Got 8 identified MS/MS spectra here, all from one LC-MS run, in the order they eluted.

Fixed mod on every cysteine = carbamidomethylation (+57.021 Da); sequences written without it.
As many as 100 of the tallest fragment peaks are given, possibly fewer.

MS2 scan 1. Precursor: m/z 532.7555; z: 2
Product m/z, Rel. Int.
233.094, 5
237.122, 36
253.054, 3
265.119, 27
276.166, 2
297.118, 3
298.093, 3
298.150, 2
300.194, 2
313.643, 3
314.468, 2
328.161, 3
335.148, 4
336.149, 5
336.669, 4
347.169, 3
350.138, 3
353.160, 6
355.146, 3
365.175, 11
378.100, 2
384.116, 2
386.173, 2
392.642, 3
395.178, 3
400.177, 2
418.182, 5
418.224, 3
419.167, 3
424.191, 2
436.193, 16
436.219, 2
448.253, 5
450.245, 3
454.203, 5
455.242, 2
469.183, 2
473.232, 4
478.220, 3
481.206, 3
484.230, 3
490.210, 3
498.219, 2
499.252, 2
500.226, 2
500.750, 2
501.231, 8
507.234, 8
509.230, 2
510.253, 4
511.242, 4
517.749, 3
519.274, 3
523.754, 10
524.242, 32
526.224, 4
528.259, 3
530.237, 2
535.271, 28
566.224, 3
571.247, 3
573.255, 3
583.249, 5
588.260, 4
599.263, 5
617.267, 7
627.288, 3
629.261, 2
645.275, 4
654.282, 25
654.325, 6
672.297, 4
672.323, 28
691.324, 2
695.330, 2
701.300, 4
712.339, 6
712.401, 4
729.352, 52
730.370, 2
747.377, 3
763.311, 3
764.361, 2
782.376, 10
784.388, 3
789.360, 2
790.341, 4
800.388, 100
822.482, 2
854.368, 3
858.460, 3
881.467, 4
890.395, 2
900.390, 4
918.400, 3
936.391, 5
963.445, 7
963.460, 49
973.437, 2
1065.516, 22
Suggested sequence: TYAGHSTAEK
Confidence: firm
PTMs: none; Calculated monoisotopic mass: 1063.4934 Da
Explained peaks: a2 237.122; b2 265.119; y6-NH3++ 328.161; b3 336.149; y6++ 336.669; internal-AGHS 353.160; y7++ 365.175; b8-H2O++ 386.173; b8++ 395.178; y9-H2O++ 473.232; parent-H2O++ 523.754; parent-NH3++ 524.242; b5 530.237; y5 535.271; b6-H2O 599.263; b6 617.267; y6-H2O 654.325; y6 672.323; y7-NH3 712.339; y7 729.352; y8-H2O 782.376; b8 789.360; y8 800.388; a9 890.395; b9-H2O 900.390; b9 918.400; y9 963.460

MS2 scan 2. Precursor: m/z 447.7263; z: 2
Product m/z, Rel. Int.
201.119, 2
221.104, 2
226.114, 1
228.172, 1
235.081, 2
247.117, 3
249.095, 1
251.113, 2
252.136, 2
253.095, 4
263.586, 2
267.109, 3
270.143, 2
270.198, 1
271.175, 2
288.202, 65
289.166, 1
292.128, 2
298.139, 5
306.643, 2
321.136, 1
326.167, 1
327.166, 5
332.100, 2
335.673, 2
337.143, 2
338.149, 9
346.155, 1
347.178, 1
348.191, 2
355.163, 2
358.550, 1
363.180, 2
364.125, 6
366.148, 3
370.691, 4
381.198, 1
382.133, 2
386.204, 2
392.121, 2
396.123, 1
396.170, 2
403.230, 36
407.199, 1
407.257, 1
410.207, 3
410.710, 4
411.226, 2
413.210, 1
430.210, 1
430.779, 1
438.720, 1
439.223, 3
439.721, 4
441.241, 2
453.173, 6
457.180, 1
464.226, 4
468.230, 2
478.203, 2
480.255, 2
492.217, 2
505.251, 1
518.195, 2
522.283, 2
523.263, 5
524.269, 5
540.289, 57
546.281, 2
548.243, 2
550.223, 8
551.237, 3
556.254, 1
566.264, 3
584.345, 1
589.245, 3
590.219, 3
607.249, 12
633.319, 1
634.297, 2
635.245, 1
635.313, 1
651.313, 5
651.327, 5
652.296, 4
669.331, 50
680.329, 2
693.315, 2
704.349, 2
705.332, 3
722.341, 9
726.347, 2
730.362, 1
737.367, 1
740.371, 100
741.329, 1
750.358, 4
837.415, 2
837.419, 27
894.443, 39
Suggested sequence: GPAEHDLR
Confidence: firm
PTMs: none; Calculated monoisotopic mass: 893.4355 Da
Explained peaks: b3 226.114; internal-HD 253.095; internal-EH 267.109; y2-NH3 271.175; y2 288.202; internal-PAE 298.139; y5-H2O++ 326.167; a4 327.166; b4 355.163; internal-EHD-H2O 364.125; y6++ 370.691; internal-EHD 382.133; y3-NH3 386.204; y3 403.230; y7-H2O++ 410.207; parent-H2O++ 438.720; internal-AEHD 453.173; a5 464.226; b5 492.217; y4-H2O 522.283; y4-NH3 523.263; y4 540.289; internal-PAEHD 550.223; b6-H2O 589.245; b6 607.249; y5-H2O 651.327; y5-NH3 652.296; y5 669.331; y6 740.371; y7 837.419; parent 894.443

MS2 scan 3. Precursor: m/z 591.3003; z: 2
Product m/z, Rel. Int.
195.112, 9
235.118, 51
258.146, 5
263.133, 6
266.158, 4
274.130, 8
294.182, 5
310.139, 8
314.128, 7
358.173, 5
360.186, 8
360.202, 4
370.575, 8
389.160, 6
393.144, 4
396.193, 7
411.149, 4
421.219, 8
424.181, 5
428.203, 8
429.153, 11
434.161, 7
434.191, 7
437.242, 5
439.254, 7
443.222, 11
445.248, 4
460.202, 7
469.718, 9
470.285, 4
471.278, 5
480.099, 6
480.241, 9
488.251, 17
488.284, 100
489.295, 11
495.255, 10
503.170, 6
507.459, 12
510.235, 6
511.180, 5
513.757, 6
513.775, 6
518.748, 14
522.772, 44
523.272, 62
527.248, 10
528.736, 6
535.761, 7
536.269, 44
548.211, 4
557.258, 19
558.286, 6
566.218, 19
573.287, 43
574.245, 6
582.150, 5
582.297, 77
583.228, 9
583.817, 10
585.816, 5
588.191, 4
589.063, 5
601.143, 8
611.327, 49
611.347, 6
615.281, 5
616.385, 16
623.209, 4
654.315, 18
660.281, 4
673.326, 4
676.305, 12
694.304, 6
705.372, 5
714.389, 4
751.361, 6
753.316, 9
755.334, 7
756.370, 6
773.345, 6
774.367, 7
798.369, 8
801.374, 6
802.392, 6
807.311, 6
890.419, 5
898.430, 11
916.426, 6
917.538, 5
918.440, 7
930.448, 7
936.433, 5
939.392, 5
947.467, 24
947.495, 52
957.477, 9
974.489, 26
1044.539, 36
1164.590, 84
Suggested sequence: HPTDDKPPFK
Confidence: firm
PTMs: none; Calculated monoisotopic mass: 1180.5877 Da
Explained peaks: b2 235.118; y2 294.182; b7++ 396.193; internal-TDDK 460.202; y4 488.284; y9-H2O++ 513.775; y9++ 522.772; b5-H2O 548.211; internal-PTDDK 557.258; b5 566.218; parent-H2O++ 582.297; y5 616.385; internal-PTDDKP 654.315; b6-H2O 676.305; b6 694.304; y6-NH3 714.389; b7-H2O 773.345; y8-NH3 930.448; y8 947.495; y9 1044.539

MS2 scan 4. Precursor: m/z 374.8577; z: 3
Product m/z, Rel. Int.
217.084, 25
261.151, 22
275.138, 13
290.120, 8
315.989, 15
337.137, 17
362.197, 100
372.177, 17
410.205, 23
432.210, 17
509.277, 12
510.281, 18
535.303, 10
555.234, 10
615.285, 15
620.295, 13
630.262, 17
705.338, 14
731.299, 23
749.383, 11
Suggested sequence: IESHFFTNK
Confidence: good
PTMs: none; Calculated monoisotopic mass: 1121.5506 Da
Explained peaks: internal-ES 217.084; y2 261.151; y3 362.197; b6-H2O++ 372.177; y7-NH3++ 432.210; y4 509.277

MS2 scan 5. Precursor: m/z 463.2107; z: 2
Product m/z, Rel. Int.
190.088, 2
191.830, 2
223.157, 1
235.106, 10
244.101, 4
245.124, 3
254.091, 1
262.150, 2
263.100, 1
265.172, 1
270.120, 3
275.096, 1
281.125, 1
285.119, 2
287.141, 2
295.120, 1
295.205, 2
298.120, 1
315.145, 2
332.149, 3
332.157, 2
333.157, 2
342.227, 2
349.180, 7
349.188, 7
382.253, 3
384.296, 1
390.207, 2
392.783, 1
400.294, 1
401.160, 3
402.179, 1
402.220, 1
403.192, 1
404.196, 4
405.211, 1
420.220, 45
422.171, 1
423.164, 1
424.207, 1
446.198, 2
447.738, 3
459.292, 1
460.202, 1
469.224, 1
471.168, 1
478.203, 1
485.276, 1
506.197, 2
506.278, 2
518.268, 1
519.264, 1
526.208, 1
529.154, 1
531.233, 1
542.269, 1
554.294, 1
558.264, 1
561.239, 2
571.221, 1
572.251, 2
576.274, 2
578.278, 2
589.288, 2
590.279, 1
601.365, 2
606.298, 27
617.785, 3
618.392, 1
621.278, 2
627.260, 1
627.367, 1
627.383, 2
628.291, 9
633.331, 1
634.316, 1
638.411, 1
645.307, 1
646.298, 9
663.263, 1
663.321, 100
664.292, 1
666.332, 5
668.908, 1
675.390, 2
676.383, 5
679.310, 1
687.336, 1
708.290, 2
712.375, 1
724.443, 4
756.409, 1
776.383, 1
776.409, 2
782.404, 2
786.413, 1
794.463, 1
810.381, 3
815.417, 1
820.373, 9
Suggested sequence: DFGWASSR
Confidence: firm
PTMs: none; Calculated monoisotopic mass: 924.4090 Da
Explained peaks: a2 235.106; y2-NH3 245.124; y2 262.150; b2 263.100; internal-GWA 315.145; y3-NH3 332.157; y3 349.180; y4-NH3 403.192; y4 420.220; a4 478.203; b4 506.197; y5 606.298; y6-H2O 645.307; y6-NH3 646.298; y6 663.321; y7 810.381

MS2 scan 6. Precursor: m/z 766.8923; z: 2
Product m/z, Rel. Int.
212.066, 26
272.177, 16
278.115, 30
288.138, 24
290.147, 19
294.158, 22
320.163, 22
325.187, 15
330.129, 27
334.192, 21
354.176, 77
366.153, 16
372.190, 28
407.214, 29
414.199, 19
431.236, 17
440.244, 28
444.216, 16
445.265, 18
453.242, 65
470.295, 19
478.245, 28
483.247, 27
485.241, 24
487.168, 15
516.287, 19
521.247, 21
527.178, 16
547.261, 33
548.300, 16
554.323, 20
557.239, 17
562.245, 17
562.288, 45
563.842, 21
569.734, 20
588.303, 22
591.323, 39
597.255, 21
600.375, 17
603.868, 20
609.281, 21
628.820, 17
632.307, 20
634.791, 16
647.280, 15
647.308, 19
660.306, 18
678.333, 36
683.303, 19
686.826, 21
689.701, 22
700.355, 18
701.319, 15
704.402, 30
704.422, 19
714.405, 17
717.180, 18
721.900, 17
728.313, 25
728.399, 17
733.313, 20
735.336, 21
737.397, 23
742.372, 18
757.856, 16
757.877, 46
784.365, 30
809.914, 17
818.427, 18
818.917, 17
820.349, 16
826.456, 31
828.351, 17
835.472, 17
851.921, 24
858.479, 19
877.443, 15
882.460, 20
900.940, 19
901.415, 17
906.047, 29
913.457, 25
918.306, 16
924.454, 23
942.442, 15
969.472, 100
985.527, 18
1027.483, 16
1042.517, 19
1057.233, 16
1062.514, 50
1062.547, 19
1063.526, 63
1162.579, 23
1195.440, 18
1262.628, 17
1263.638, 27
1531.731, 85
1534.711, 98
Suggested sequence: AAQTVDDQLIATMR
Confidence: firm
PTMs: none; Calculated monoisotopic mass: 1531.7664 Da
Explained peaks: b4-H2O 354.176; b4 372.190; y3 407.214; b5-H2O 453.242; y4 478.245; y5 591.323; b7-H2O 683.303; b7 701.319; y6 704.422; parent-H2O++ 757.877; b9-H2O 924.454; b9 942.442; y9 1062.514; y9 iso1 1063.526; y11 1262.628

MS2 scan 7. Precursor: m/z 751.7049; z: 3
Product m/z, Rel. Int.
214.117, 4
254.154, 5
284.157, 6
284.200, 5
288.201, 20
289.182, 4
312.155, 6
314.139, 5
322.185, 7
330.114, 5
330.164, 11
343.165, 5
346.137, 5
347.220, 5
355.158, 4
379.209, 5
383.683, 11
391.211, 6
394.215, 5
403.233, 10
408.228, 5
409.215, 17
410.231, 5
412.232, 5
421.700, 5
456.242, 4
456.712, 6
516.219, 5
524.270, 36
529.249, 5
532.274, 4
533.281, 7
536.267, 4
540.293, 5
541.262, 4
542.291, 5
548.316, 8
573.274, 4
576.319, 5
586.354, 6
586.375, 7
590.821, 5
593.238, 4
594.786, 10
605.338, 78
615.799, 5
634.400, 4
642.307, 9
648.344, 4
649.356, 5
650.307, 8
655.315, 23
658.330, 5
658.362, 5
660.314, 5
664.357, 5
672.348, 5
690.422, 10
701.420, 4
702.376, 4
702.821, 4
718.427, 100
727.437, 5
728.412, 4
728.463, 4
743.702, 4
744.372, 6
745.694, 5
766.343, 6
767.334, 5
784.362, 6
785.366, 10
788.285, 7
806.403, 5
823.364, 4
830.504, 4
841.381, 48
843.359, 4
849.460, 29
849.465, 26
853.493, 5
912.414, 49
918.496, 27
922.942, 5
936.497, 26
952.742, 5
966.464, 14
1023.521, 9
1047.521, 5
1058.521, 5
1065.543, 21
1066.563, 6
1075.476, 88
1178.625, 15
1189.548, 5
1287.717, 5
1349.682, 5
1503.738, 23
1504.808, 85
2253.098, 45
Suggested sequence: HALSPVLMSEIYAGEDHDLR
Confidence: firm
PTMs: none; Calculated monoisotopic mass: 2252.0896 Da
Explained peaks: y2 288.201; internal-SEI-H2O 312.155; b3 322.185; internal-SEI 330.164; y6-H2O++ 383.683; b4-H2O 391.211; y3 403.233; b4 409.215; y8++ 456.712; b10-H2O++ 524.270; b10++ 533.281; y4 540.293; y10++ 594.786; b6 605.338; y11-H2O++ 650.307; y5 655.315; y12++ 702.821; b7 718.427; parent-H2O+++ 745.694; y6-H2O 766.343; y6-NH3 767.334; y6 784.362; y7-H2O 823.364; y7 841.381; b8 849.465; y8 912.414; b9-H2O 918.496; y16++ 922.942; b9 936.497; y17++ 966.464; b10-H2O 1047.521; y19++ 1058.521; b10 1065.543; y9 1075.476; b11 1178.625; parent 2253.098

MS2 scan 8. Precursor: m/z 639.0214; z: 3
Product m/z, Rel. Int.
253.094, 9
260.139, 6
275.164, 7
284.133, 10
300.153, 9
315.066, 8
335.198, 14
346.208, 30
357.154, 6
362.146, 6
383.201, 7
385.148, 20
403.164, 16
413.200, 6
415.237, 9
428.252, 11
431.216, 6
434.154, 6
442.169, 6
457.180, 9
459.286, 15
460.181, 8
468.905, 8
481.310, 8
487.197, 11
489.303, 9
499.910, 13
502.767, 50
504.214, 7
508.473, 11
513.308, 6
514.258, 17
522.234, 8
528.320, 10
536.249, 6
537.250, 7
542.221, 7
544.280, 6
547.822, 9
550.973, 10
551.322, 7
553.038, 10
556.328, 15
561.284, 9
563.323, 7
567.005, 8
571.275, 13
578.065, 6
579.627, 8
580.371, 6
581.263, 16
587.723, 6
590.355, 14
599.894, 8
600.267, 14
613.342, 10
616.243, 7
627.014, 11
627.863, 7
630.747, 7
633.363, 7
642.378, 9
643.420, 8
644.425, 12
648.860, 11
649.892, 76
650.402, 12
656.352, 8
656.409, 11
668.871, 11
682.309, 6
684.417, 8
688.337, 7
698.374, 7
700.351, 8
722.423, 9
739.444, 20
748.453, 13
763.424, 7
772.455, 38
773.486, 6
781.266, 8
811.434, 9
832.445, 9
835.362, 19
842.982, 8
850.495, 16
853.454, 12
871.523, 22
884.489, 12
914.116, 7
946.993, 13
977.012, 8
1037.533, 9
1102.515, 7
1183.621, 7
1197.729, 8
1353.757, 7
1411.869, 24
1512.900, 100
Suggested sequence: DTWTITPTKVEALIAAGK
Confidence: firm
PTMs: none; Calculated monoisotopic mass: 1914.0462 Da
Explained peaks: y4 346.208; b3-H2O 385.148; b3 403.164; internal-TPTK 428.252; y5 459.286; b4 504.214; b9-NH3++ 514.258; y16+++ 567.005; y12-H2O++ 590.355; parent-NH3+++ 633.363; y7 643.420; y13++ 649.892; y15-NH3++ 748.453; y8 772.455; y9 871.523; y12 1197.729; y14 1411.869; y15 1512.900

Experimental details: The origin of the sample is Caulobacter vibrioides NA1000. The study examines how Caulobacter vibrioides delivers copper to its aa3-type and cbb3-type cytochrome c oxidases, including the roles of the FixI ATPase, the PccA chaperone, CtaG and the outer membrane receptor TccA. Label-free proteomics compared whole-cell proteomes of wild type and Cu-trafficking or oxidase mutants, and of cells grown aerobically or microaerobically in PYE medium. Enzyme used for proteolysis: trypsin. Instrument for these spectra: timsTOF Pro.